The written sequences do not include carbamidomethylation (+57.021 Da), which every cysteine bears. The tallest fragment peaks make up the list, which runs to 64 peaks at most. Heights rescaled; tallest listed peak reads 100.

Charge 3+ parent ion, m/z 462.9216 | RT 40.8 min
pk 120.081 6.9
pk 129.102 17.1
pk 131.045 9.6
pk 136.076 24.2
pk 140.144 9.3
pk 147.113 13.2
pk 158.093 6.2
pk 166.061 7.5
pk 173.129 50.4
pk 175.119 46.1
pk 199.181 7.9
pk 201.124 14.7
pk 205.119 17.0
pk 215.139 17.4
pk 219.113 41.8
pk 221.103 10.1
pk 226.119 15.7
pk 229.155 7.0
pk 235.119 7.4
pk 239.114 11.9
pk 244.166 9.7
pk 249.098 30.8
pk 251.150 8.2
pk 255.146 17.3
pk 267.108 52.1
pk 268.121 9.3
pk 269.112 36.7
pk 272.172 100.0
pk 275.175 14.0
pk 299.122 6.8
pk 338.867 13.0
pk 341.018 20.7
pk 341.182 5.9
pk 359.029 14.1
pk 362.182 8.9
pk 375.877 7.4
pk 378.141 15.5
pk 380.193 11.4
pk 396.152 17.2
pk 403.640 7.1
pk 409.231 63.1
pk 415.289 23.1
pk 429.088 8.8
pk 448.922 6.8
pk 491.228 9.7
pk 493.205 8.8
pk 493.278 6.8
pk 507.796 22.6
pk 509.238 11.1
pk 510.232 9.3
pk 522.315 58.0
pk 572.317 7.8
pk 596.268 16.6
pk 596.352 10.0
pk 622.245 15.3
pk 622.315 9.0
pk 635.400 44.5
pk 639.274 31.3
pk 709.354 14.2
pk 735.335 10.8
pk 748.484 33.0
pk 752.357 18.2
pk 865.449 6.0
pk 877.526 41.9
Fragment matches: 272.17 y2, 409.23 y3, 522.32 y4, 267.11 int. EH, 175.12 y1, 635.40 y5, 877.53 y7, 748.48 y6, 639.27 b5, 249.10 int. EH-H2O, 507.80 y8(2+), 752.36 b6, 255.15 y2-NH3, 396.15 int. EHE, 205.12 y3(2+), 226.12 b2-H2O, 378.14 int. EHE-H2O, 338.87 y8(3+), 239.11 int. EH-CO, 380.19 int. LEH, 509.24 int. LEHE, 131.05 b1, 510.23 b4, 362.18 int. LEH-H2O, 251.15 int. LH, 572.32 y9(2+), 235.12 int. HP, 493.28 int. HEIL, 158.09 y1-NH3, 865.45 b7
Suggested sequence: (+43.01)-SLEHEILLHPR (almost certain, 99%)
Modifications: carbamylation on the N-terminus
Calculated mass: 1385.7415 Da
Error: +1.0 ppm
Cleavages seen: 10 of 10
Source protein: DNA-directed RNA polymerase II subunit RPB7 (POLR2G, P62487)

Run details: Species of origin: Homo sapiens. Sample details: clinical group: histologically normal; time: adult; material: monocytes; extract: basic reversed-phase peptide fractionation; method: basic reversed-phase fractionation, LTQ Orbitrap Elite; fraction: 09. Peptide fragmentation: HCD.